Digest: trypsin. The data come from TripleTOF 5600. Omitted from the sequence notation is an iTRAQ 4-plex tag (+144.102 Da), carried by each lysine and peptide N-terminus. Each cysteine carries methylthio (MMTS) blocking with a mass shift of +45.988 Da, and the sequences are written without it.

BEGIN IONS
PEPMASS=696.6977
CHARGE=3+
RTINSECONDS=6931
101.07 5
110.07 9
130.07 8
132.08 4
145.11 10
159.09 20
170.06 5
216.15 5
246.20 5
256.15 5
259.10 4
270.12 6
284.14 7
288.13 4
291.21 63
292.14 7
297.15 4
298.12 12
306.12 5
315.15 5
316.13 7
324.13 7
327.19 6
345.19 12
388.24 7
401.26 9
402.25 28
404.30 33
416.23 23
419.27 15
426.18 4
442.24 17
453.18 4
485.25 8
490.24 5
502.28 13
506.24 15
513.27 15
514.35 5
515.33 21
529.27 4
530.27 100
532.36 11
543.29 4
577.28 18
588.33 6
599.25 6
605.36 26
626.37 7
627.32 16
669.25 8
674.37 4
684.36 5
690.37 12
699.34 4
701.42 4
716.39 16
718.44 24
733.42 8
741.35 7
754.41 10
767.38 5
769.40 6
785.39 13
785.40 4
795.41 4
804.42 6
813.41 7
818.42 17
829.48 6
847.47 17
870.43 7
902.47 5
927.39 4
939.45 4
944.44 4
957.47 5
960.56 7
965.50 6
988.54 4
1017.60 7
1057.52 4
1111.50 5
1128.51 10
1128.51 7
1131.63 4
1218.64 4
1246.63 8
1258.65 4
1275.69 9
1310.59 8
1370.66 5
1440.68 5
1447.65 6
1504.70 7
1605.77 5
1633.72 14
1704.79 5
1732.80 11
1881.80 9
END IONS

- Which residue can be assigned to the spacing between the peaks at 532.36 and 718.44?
  A difference of 186.08 is observed; it matches tryptophan (W), residue mass 186.08.

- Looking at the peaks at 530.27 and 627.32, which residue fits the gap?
  Delta = 97.05; match: proline (P) (residue mass 97.05).

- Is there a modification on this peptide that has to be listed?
  No reportable modification.

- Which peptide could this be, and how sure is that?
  {"AEANPWGSNGLEWQIK": "99%"}

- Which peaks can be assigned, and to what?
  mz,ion
291.21,y1
404.30,y2
532.36,y3
718.44,y4
847.47,y5
960.56,y6
1017.60,y7
1131.63,y8
1218.64,y9
1275.69,y10
216.15,b1
345.19,b2
416.23,b3
530.27,b4
627.32,b5
813.41,b6
870.43,b7
957.47,b8
1128.51,b10
1370.66,b12
514.35,y3-H2O
515.33,y3-NH3
701.42,y4-NH3
829.48,y5-H2O
1258.65,y10-NH3
939.45,b8-H2O
1111.50,b10-NH3
502.28,a4
256.15,internal-PW-CO
259.10,internal-GSN
284.14,internal-PW
298.12,internal-EW-H2O
315.15,internal-WQ
316.13,internal-EW
101.07,Imm-Q
159.09,Imm-W
145.11,cleaved tag

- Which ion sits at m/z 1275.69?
  Peak m/z 1275.69 -> y10: the last 10 residues (GSNGLEWQIK), charge 1+.